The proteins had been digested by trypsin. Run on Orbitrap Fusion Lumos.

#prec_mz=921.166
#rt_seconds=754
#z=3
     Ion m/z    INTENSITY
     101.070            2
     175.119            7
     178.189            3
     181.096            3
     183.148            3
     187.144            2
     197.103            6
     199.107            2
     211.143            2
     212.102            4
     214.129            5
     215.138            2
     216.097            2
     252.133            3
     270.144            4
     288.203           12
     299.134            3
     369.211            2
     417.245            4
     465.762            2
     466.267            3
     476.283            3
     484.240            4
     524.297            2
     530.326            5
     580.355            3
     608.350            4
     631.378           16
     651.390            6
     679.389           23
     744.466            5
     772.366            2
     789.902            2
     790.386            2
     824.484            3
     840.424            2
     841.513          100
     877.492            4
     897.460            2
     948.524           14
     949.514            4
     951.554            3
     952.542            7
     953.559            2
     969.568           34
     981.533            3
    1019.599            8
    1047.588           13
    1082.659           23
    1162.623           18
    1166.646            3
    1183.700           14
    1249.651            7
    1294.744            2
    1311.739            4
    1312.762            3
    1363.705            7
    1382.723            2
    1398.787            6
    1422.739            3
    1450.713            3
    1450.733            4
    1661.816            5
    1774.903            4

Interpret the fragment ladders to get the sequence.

The precursor has m/z 921.166 and charge 3+, which gives a neutral mass of 2760.476 Da.

y series read C-terminus first; origin at water plus a proton (19.018):
y1 175.119: +156.101 = R
y2 288.203: +113.084 = L/I
y3 417.245: +129.042 = E
y4 530.326: +113.081 = L/I
y5 631.378: +101.052 = T
y6 744.466: +113.088 = L/I
y7 841.513: +97.047 = P
y8 969.568: +128.055 = Q
y9 1082.659: +113.091 = L/I
y10 1183.700: +101.041 = T
y11 1311.739: +128.039 = Q
y12 1398.787: +87.048 = S
Whole peptide (MH+) minus the last y ion: 1362.70 = an open gap

b ions, from the N-terminus, starting at a proton (1.007):
b2 214.129: +213.122 = a mass that would fit G + R, or N + V
b? 608.350: +394.221 = an open gap
b? 679.389: +71.039 = A
b? 877.492: +198.103 = a mass that would fit P + T
b? 948.524: +71.032 = A
b? 1047.588: +99.064 = V
b? 1162.623: +115.035 = D
b? 1249.651: +87.028 = S
b? 1363.705: +114.054 = N
b? 1450.733: +87.028 = S

Combined: (213.122 Da)(394.221 Da)A(198.103 Da)AVDSNSQTLQPLTLELR. These steps give only the mass of each gap. L = Leu or Ile.

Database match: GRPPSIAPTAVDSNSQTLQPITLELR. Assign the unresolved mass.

213.122 = GR (calculated 213.123)
394.221 = PPSI (calculated 394.222)
198.103 = PT (calculated 198.100)
Its calculated mass is 2760.477 Da, and the precursor gives 2760.476.

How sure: almost certain, 99%
Fragment assignments:
| m/z | ion |
|---|---|
| 841.513 | y7 |
| 969.568 | y8 |
| 679.389 | b7 |
| 1082.659 | y9 |
| 1162.623 | b12 |
| 631.378 | y5 |
| 1183.700 | y10 |
| 948.524 | b10 |
| 1047.588 | b11 |
| 288.203 | y2 |
| 1019.599 | a11 |
| 1363.705 | b14 |
| 1249.651 | b13 |
| 175.119 | y1 |
| 952.542 | y8-NH3 |
| 197.103 | b2-NH3 |
| 1398.787 | y12 |
| 651.390 | a7 |
| 530.326 | y4 |
| 1661.816 | b17-H2O |
| 744.466 | y6 |
| 214.129 | b2 |
| 484.240 | internal-PTAVD |
| 608.350 | b6 |
| 1450.733 | b15 |
| 1311.739 | y11 |
| 417.245 | y3 |
| 1774.903 | b18-H2O |
| 877.492 | b9 |
| 270.144 | internal-APT |
| 580.355 | a6 |
| 476.283 | y8-H2O++ |
| 951.554 | y8-H2O |
| 1422.739 | a15 |
| 252.133 | internal-APT-H2O |
| 183.148 | internal-PI-CO |
| 824.484 | y7-NH3 |
| 181.096 | internal-PT-H2O |
| 466.267 | internal-PPSIA |
| 187.144 | internal-TL-CO |
| 465.762 | b10-H2O++ |
| 101.070 | Imm-Q |
| 524.297 | b11++ |
| 211.143 | internal-PI |
| 369.211 | internal-PSIA |
| 215.138 | internal-TL |
| 840.424 | b17++ |
| 216.097 | internal-SQ |
| 199.107 | internal-PT |
| 1294.744 | y11-NH3 |
| 789.902 | b16++ |